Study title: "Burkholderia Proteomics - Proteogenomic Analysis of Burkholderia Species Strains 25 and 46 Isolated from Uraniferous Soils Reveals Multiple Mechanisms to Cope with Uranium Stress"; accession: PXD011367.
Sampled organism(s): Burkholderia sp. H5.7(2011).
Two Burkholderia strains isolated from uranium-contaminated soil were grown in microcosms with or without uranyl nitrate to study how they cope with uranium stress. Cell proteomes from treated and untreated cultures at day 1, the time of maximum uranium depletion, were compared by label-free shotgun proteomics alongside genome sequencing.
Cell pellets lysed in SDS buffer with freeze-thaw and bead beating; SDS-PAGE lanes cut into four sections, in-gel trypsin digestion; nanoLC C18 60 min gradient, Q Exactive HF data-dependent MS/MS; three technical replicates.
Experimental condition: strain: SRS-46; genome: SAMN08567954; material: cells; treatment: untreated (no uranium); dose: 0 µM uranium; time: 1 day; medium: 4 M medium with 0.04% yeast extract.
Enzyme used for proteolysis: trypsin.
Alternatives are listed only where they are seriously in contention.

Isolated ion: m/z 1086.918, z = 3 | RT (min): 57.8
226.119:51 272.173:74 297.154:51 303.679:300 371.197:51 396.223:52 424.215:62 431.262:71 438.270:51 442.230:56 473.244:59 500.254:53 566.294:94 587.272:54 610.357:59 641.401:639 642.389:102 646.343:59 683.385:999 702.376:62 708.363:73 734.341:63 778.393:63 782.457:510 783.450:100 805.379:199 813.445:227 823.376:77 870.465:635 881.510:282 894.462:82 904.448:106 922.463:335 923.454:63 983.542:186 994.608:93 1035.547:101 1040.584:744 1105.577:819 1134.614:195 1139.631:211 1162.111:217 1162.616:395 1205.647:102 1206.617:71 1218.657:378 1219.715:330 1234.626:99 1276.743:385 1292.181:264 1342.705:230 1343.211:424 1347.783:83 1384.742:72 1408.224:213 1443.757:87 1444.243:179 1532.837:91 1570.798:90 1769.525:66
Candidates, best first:
- SGTLTYEAVAQLTALGLGQSSAVGIGGDPINGLK, probability 0.90
Chemical formula: C142H236N38O49
Calculated mass: 3257.7143 Da
Intensity explained: 34%
Observed mass: 3257.732 Da
Order taken from the database: S1-A8, A10-L12, T13-Q19, S20-A22, G27-D28, P29-I30, N31-K34
Interpreted peaks: 431.262 y4, 641.401 y6 +PI, 813.445 y8 +GD, 870.465 y9 +G, 983.542 y10 +I, 1040.584 y11 +G, 1139.631 y12 +V, 1384.742 y15 +SSA, 1218.657 y26++, 823.376 b8, 922.463 b9 +V, 1234.626 b12 +AQL, 442.230 b5-H2O, 734.341 b7-H2O, 805.379 b8-H2O, 904.448 b9-H2O